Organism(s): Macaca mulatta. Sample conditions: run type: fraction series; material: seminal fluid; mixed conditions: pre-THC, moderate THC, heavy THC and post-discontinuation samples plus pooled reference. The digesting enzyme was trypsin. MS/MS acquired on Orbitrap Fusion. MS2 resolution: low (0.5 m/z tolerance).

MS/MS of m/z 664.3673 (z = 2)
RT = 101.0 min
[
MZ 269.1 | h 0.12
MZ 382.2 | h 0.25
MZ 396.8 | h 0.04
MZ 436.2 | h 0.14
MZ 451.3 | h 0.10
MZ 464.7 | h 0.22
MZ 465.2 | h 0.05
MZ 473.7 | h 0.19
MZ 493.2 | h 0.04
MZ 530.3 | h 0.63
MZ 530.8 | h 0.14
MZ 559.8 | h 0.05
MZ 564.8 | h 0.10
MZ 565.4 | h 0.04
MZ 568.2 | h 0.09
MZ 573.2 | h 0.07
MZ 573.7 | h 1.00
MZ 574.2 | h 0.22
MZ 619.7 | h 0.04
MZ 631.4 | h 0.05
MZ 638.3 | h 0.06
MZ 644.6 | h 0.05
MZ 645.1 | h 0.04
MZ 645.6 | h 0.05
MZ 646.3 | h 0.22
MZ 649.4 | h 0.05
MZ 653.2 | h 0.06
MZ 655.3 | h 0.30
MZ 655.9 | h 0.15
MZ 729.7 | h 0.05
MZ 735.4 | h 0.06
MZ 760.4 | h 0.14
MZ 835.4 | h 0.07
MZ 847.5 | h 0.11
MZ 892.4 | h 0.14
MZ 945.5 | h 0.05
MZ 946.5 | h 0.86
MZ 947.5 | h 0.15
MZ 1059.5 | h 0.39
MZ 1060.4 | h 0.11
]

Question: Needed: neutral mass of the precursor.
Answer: 1326.720 Da = 2 × (m/z − 1.00728).

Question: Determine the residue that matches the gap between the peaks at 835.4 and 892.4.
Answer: Delta = 57.0; match: glycine (G) (residue mass 57.0).

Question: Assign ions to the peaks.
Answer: y2 269.1, y3 382.2, b1 436.2, a2 465.2, b2 493.2, y5 568.2, b3-NH3 573.2, parent-H2O 2+ 655.3, b5 760.4, y8 835.4, b6 847.5, y9 892.4, b7 946.5, b7 isotope 947.5, b8 1059.5, b8 isotope 1060.4

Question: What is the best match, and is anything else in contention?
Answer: (+304.21)-MGPGLSVLSY (confident, 99%)

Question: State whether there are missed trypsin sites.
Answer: The peptide contains none.

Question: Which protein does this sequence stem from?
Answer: CD177 molecule (CD177, F7H098), residues 115 to 124 (shared; other genes: 1).

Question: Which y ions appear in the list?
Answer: y2, y3, y5, y8 and y9.